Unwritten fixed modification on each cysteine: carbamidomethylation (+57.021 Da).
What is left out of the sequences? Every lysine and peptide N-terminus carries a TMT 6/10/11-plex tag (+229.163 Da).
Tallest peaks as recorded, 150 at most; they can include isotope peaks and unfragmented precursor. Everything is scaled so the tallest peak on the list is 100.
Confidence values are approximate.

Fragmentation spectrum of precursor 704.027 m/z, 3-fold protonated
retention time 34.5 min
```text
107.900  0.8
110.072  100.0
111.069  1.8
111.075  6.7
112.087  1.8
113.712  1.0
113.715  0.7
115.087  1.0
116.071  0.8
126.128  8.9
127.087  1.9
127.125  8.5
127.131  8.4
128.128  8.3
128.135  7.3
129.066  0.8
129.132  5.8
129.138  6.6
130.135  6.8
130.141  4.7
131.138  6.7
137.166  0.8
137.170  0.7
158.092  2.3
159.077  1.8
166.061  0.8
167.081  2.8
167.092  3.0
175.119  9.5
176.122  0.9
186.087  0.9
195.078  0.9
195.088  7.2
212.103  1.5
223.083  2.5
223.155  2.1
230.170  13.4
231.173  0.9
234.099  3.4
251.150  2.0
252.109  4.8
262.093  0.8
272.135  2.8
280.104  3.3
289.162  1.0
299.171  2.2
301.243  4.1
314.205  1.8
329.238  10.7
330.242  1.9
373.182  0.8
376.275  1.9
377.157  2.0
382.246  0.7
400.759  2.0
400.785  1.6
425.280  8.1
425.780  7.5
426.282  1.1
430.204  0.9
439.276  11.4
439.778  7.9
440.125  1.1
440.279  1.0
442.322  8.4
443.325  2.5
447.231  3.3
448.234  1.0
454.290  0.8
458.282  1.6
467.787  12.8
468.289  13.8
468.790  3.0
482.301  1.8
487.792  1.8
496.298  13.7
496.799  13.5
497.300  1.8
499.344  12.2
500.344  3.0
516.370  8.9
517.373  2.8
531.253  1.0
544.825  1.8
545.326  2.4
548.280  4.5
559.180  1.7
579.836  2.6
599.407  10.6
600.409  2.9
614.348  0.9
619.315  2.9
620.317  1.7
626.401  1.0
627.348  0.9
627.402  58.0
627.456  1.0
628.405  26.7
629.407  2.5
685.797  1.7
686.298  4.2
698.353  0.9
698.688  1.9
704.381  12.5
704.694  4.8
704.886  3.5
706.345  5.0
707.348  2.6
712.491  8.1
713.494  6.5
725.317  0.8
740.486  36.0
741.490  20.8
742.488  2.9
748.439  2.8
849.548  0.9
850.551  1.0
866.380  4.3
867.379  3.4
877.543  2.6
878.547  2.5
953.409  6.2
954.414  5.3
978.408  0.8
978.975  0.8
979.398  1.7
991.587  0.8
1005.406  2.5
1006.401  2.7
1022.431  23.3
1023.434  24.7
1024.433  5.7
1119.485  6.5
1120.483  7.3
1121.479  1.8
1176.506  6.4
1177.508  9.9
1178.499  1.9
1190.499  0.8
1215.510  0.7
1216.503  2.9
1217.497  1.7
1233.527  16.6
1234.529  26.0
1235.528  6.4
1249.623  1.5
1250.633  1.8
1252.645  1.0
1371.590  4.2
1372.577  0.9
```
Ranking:
  VLGQLHGGPS[-18.0106]SCSATGTNR [85%]
  another sequence or form [15%]
Modified residues: dehydration on S10
Elemental formula: C84[13C]4H145N28[15N]O29S
Matched intensity: 81%
Backbone bonds with an ion: 17 of 18
Neutral mass: 2109.059 Da
What each peak is: imm(H) (110.072); imm(H) 13C (111.075); imm(R-NH3) (112.087); reporter (126.128); reporter (127.125); reporter (127.131); reporter (128.128); reporter (128.135); reporter (129.132); reporter (129.138); reporter (130.135); reporter (130.141); reporter (131.138); y1-NH3 (158.092); SA internal (159.077); PS[-18.0106] internal (167.081); HG-CO internal (167.092); y1 (175.119); y1 13C (176.122); GQ internal (186.087); HG internal (195.088); GGP internal (212.103); LH-CO internal (223.155); whole tag (230.170); whole tag 13C (231.173); LH internal (251.150); HGG internal (252.109); y2-NH3 (272.135); y2 (289.162); LGQ internal (299.171); a1 (301.243); b1 (329.238); b1 13C (330.242); y3-NH3 (373.182); y4-NH3 (430.204); b6²⁺ (439.276); b6²⁺ 13C (439.778); b6²⁺ 13C2 (440.279); b2 (442.322); b2 13C (443.325); y4 (447.231); y4 13C (448.234); b7²⁺ (467.787); b7²⁺ 13C (468.289); b7²⁺ 13C2 (468.790); b8²⁺ (496.298); b8²⁺ 13C (496.799); b8²⁺ 13C2 (497.300); b3 (499.344); b3 13C (500.344); y5-NH3 (531.253); b9²⁺ (544.825); b9²⁺ 13C (545.326); y5 (548.280); a4 (599.407); a4 13C (600.409); y6 (619.315); y6 13C (620.317); b4 (627.402); b4 13C (628.405); b4 13C2 (629.407); y14²⁺ (685.797); precursor-NH3³⁺ (698.353); precursor-NH3³⁺ 13C (698.688); y7 (706.345); y7 13C (707.348); a5 (712.491); a5 13C (713.494); b5 (740.486); b5 13C (741.490); b5 13C2 (742.488); a6 (849.548); y8 (866.380); y8 13C (867.379); b6 (877.543); b6 13C (878.547); y9 (953.409); y9 13C (954.414); b8 (991.587); y10-NH3 (1005.406); y10-NH3 13C (1006.401); y10 (1022.431); y10 13C (1023.434); y10 13C2 (1024.433); y11 (1119.485); y11 13C (1120.483); y11 13C2 (1121.479); y12 (1176.506); y13-H2O (1215.510); y13-NH3 (1216.503); y13-NH3 13C (1217.497); y13 (1233.527)

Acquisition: Species of origin: Rattus norvegicus. Digestion: trypsin. MS/MS on Q Exactive, fragmentation by HCD.